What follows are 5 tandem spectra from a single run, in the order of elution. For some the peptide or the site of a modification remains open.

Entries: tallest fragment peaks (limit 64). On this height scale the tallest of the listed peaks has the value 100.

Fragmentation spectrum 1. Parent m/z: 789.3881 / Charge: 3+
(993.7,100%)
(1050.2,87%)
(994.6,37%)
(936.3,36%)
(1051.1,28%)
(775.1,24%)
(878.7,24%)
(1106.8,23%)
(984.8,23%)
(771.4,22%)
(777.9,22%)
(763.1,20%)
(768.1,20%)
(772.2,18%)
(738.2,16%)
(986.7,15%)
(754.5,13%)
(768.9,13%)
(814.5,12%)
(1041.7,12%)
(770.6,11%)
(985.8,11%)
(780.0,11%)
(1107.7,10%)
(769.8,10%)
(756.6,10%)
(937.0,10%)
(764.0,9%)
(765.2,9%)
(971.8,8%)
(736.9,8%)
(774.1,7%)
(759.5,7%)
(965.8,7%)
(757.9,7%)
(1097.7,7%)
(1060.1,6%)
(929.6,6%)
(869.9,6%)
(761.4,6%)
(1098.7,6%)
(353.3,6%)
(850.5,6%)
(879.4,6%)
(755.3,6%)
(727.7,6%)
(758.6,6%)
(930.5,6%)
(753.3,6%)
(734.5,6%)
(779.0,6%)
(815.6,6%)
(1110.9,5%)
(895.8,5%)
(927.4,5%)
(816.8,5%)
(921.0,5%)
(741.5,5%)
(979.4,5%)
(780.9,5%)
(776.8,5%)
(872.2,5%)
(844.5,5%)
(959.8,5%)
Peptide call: none found

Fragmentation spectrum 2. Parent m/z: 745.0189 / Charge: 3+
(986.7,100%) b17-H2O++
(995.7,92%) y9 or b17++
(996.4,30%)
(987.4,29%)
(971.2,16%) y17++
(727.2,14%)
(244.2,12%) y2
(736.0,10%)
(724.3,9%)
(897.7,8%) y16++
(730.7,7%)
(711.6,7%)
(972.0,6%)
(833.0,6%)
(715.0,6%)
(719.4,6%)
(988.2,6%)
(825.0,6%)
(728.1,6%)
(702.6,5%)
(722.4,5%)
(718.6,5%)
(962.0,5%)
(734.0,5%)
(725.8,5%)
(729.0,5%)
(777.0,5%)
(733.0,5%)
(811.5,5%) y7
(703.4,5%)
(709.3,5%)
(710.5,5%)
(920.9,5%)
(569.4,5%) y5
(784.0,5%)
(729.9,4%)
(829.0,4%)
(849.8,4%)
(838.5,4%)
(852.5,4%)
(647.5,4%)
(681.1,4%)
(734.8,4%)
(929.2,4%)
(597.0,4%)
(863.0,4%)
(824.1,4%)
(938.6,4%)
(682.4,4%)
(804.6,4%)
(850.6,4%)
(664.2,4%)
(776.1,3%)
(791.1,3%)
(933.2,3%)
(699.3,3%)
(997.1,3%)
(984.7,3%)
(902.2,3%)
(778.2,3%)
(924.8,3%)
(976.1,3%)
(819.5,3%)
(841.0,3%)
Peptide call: EYFGQFGEIEAIELPIDPK plus a calcium ion in place of two protons (+37.947 Da), site not determined (probable, 90%)

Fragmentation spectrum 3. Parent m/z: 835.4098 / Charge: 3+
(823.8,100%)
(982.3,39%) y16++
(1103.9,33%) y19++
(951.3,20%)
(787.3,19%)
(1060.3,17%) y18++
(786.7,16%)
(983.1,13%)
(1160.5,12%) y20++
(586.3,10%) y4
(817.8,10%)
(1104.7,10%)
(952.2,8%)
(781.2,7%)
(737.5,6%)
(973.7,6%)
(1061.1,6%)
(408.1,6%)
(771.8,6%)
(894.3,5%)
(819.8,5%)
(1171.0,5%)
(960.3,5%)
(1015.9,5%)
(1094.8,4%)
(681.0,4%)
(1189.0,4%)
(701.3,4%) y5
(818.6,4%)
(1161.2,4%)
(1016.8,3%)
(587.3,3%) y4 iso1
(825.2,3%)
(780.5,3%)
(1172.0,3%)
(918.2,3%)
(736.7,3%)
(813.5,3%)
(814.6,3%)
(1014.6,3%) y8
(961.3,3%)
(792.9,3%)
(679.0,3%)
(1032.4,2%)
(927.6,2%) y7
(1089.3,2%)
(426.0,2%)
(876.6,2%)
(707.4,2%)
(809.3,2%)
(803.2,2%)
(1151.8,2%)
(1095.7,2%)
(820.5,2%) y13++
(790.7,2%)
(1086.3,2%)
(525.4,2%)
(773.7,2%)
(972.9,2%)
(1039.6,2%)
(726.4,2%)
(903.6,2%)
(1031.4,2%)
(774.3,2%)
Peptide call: QGLSGVPILSEEELSLLDEFYK with a calcium ion in place of two protons (+37.947 Da) (unlocalised) (probable, 90%)

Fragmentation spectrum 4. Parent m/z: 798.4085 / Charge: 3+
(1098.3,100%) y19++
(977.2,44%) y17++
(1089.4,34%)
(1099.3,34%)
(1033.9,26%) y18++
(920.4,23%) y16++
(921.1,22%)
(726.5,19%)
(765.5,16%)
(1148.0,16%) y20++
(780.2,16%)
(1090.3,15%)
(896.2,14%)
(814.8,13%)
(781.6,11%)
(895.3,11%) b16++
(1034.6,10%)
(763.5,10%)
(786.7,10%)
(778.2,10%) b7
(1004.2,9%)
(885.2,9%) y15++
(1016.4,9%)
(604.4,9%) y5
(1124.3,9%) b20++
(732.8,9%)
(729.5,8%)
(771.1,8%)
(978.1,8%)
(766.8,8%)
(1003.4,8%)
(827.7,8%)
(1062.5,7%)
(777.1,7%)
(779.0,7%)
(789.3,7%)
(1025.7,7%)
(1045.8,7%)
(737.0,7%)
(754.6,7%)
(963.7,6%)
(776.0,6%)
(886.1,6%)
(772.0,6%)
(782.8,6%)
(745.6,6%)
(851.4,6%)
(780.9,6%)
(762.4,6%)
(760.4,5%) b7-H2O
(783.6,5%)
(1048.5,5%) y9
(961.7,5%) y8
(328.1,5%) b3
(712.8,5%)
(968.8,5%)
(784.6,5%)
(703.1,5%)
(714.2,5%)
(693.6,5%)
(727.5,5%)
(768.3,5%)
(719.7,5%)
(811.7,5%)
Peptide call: VVELLADIVQNISLEDSQIEK with a calcium ion in place of two protons (+37.947 Da); the site is not settled (probable, 90%)
Protein: Cytochrome b-c1 complex subunit 1, mitochondrial (Uqcrc1, Q68FY0)

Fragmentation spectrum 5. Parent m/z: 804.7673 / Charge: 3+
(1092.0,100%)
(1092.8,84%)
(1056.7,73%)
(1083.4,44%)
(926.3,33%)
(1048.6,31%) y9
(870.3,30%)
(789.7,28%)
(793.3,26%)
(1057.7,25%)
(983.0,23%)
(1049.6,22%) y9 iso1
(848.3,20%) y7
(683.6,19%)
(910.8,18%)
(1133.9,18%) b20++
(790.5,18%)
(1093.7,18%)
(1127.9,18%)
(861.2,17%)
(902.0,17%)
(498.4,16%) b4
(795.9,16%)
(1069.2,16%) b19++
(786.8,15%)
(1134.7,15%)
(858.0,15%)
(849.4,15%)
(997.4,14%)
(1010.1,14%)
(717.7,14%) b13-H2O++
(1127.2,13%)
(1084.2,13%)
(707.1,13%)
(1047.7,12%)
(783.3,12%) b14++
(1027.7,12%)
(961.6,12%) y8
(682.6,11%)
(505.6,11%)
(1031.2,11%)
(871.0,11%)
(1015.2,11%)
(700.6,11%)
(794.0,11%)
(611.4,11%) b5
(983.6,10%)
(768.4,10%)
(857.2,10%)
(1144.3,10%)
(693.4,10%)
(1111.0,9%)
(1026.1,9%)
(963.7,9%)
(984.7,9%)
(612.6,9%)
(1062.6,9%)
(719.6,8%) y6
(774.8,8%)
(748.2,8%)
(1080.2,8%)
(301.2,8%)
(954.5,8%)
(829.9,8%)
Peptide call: [Carbamidomethyl]-VVELLADIVQNISLEDSQIEK (uncertain, 40%); or something unlisted (uncertain, 60%)

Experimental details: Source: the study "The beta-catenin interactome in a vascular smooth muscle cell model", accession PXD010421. The sample was obtained from Rattus norvegicus. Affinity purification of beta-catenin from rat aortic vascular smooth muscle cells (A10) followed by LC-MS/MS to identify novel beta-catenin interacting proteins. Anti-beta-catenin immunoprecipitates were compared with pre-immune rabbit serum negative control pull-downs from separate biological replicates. Conditions of this sample: strain: A10 (ATCC CRL-1476); material: aortic vascular smooth muscle cells; medium: high glucose DMEM with 10% fetal bovine serum; treatment: rabbit serum control pull-down; extract: immunoprecipitate eluate. Protein digestion was performed with trypsin. Spectra were recorded on LTQ Orbitrap Elite using CID fragmentation. Fragments were measured at unit resolution, so match them within 0.5 m/z.